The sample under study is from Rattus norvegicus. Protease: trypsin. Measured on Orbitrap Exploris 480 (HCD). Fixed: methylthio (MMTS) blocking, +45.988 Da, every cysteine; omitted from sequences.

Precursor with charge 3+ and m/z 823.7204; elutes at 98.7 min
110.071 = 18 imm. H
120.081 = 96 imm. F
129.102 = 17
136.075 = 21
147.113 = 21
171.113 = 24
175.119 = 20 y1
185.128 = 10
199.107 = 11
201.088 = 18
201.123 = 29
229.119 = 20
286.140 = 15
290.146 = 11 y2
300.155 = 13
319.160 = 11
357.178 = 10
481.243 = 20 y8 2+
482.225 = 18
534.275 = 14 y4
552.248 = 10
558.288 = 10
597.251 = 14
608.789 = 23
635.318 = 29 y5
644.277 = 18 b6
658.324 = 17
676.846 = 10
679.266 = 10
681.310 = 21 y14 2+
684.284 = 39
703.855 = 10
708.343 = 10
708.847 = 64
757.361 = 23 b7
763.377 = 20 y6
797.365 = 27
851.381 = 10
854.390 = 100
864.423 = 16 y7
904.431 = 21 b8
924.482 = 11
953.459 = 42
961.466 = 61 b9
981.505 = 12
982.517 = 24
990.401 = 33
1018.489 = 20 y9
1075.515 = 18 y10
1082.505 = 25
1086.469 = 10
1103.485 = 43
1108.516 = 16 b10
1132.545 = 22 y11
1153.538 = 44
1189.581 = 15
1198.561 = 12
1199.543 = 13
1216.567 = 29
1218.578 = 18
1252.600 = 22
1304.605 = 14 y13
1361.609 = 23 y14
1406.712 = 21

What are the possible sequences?
TNHSGFLFGFGDGGGGPTQTMLDR
Estimated confidence: 0.99

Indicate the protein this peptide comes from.
Alpha-mannosidase 2C1 (Man2c1, P21139), residues 451 to 474.